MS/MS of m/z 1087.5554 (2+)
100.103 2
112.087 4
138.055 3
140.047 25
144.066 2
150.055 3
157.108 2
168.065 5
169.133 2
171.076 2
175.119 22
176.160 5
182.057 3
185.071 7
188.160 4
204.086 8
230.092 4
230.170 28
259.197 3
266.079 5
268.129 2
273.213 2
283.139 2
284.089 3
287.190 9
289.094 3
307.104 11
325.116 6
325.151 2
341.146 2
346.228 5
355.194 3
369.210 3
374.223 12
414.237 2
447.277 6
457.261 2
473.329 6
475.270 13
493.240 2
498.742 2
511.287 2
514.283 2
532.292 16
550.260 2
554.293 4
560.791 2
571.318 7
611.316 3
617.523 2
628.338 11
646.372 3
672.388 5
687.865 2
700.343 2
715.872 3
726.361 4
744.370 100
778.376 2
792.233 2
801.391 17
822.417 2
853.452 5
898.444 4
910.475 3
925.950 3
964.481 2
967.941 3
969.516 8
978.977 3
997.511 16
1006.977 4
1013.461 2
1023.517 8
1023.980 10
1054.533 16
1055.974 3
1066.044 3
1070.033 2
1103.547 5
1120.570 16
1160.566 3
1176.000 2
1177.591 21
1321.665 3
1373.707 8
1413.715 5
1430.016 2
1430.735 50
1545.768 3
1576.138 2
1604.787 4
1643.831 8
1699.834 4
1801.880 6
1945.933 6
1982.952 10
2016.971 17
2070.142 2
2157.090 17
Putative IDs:
1) [TMT6plex]-GSTGPDGPVGPP[Oxidation]GPQGP[Oxidation]P[Oxidation]GLR (75%)
2) something else (25%)
Observed mass: 2173.096 Da
Marked peaks: {"744.370": "b6", "1430.735": "y15", "230.170": "whole tag", "175.119": "y1", "1177.591": "y12", "801.391": "b7", "1054.533": "b10", "532.292": "b4", "997.511": "b9", "1120.570": "y11", "475.270": "b3", "374.223": "b2", "628.338": "y6", "1982.952": "b20-NH3", "287.190": "b1", "1023.517": "y10", "969.516": "a9", "1373.707": "y14", "571.318": "y5", "447.277": "a3", "346.228": "a2", "853.452": "y8", "1103.547": "y11-NH3", "1413.715": "y15-NH3", "554.293": "y5-NH3", "726.361": "b6-H2O", "898.444": "b8", "1699.834": "y18", "112.087": "imm(R-NH3)", "1160.566": "y12-NH3", "611.316": "y6-NH3", "259.197": "a1", "910.475": "y9", "1321.665": "b13", "715.872": "y15++", "1545.768": "y16", "171.076": "int. P[Oxidation]G", "560.791": "y11++", "550.260": "int. PP[Oxidation]GPQG", "493.240": "int. PP[Oxidation]GPQ", "283.139": "int. GPQ", "341.146": "int. GP[Oxidation]P[Oxidation]G", "514.283": "b4-H2O", "325.151": "int. GPP[Oxidation]G", "157.108": "y1-H2O", "268.129": "int. GPP[Oxidation]", "457.261": "b3-H2O"}

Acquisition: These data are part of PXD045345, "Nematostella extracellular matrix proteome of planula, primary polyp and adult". The sample derives from Nematostella vectensis. Sample conditions: material: decellularized mesoglea (extracellular matrix). Proteins were digested with trypsin. Spectra were acquired on Q Exactive.